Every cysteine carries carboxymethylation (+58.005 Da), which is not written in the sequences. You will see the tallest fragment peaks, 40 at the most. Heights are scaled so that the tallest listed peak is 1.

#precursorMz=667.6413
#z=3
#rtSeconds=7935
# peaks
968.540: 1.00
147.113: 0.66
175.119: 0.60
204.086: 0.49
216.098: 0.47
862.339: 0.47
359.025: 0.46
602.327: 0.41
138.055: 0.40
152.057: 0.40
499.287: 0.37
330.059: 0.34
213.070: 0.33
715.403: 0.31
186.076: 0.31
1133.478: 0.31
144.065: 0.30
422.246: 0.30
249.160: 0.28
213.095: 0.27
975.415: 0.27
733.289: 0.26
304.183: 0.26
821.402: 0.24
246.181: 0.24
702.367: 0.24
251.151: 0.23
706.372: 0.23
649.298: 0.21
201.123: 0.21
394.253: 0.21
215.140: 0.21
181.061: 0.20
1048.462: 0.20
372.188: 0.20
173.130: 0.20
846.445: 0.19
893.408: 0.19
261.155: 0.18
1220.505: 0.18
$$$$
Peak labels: 175.119 y(1) +R; 706.372 y(6); 821.402 y(7) +D; 893.408 y(15)(2+); 216.098 b(2) +SQ
Best candidate: SQPGLCNMYKDSHHAVR (90%)
Formula: C83H129N27O27S2 | Calculated monoisotopic mass: 1999.8993 Da | Matched intensity: 13% | Protein match: Myelin basic protein (MBP, A0A5F4WE24) | Order not fixed by the main ion series: S1-Q2, P3-K10, S12-V16

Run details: Species listed for the study: Callithrix jacchus and Mus musculus. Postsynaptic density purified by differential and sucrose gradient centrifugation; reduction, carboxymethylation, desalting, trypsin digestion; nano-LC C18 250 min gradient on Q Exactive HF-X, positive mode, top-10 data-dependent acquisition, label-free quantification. The sample: health: normal; time: adult; extract: postsynaptic density fraction. Protein cleavage by trypsin. Acquisition details: instrument Q Exactive HF-X, fragmentation HCD.